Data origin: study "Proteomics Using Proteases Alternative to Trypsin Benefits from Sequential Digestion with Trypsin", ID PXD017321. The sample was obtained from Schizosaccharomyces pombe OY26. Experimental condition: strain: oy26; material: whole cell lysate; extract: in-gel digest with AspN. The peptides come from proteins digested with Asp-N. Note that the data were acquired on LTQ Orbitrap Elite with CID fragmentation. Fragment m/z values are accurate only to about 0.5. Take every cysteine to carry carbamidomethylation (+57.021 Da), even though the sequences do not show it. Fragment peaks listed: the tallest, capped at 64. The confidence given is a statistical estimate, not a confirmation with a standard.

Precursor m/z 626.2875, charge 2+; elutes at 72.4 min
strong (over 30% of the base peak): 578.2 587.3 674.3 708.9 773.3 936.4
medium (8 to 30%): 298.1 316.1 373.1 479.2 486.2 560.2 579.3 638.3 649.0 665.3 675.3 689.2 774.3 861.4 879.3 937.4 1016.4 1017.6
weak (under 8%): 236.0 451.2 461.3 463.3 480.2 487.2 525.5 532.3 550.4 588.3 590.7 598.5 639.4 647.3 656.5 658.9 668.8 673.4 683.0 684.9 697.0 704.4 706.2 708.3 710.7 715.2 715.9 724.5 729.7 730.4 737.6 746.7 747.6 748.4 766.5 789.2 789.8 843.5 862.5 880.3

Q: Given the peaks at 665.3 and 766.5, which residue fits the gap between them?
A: The interval measures 101.2 and matches threonine (T), residue mass 101.0.

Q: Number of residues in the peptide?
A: It contains 11 residues.

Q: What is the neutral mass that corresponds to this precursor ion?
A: A neutral mass of 1250.560 Da follows from (m/z − 1.00728) × 2.

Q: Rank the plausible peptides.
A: DSLYVSTIHCG - 99%

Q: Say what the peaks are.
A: 236.0: y2 | 298.1: b3-H2O | 316.1: b3 | 373.1: y3 | 451.2: a4 | 479.2: b4 | 480.2: b4 M+1 | 486.2: y4 | 487.2: y4 M+1 | 560.2: b5-H2O | 578.2: b5 | 579.3: b5 M+1 | 587.3: y5 | 588.3: y5 M+1 | 647.3: b6-H2O | 665.3: b6 | 674.3: y6 | 675.3: y6 M+1 | 748.4: b7-H2O | 766.5: b7 | 773.3: y7 | 774.3: y7 M+1 | 861.4: b8-H2O | 862.5: b8-H2O M+1 | 879.3: b8 | 880.3: b8 M+1 | 936.4: y8 | 937.4: y8 M+1 | 1016.4: b9 | 1017.6: b9 M+1

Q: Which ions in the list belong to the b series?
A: b3, b4, b5, b6, b7, b8 and b9.

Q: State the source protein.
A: tRNA-aminoacylation cofactor arc1 (SPAC30C2.04, Q9P6K7), residues 299 to 309.